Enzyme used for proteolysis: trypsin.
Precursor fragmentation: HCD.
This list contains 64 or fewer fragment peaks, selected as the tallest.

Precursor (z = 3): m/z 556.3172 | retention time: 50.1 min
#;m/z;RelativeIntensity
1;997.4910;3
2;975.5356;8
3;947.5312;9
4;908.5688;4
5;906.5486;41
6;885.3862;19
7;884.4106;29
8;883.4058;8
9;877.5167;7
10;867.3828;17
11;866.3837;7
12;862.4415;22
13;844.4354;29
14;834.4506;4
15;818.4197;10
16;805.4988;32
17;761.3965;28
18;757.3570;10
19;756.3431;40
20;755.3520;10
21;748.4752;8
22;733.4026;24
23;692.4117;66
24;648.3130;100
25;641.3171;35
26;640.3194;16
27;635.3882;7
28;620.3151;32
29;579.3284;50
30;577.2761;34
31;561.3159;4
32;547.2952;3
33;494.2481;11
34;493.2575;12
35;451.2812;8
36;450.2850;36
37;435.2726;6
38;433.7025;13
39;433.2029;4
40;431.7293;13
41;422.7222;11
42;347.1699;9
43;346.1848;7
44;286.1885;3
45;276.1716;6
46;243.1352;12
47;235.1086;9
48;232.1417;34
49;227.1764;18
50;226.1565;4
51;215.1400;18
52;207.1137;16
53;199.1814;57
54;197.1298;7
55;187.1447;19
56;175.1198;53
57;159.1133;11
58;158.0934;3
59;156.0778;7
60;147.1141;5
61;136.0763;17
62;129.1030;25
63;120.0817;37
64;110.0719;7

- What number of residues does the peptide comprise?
  14 amino acid residues.

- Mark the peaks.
  175.1198 [y1 +R], 450.2850 [y3 +FK], 579.3284 [y4 +E], 692.4117 [y5 +L], 805.4988 [y6 +L], 906.5486 [y7 +T], 577.2761 [b5], 648.3130 [b6 +A], 761.3965 [b7 +I], 862.4415 [b8 +T], 431.7293 [b8(2+)], 975.5356 [b9 +L], 158.0934 [y1-NH3], 286.1885 [y2-NH3], 561.3159 [y4-H2O], 844.4354 [b8-H2O], 422.7222 [b8-H2O(2+)], 620.3151 [a6], 733.4026 [a7], 834.4506 [a8], 947.5312 [a9], 187.1447 [int IT-CO], 197.1298 [int IT-H2O], 199.1814 [int LL-CO], 215.1400 [int IT], 227.1764 [int LL], 243.1352 [int LE], 276.1716 [int FK], 120.0817 [F immonium]

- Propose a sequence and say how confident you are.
    RDFTGAITLLEFKR (99%)

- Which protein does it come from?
  Intraflagellar transport protein 56 (IFT56, A0AVF1), residues 37 to 50.

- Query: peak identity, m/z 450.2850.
  m/z 450.2850, ion y3, the last 3 residues (FKR), charge 1+.

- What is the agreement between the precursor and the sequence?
  Against the calculated m/z of 556.3140, the error is +5.7 ppm.

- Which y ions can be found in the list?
  y1, y3, y4, y5, y6 and y7.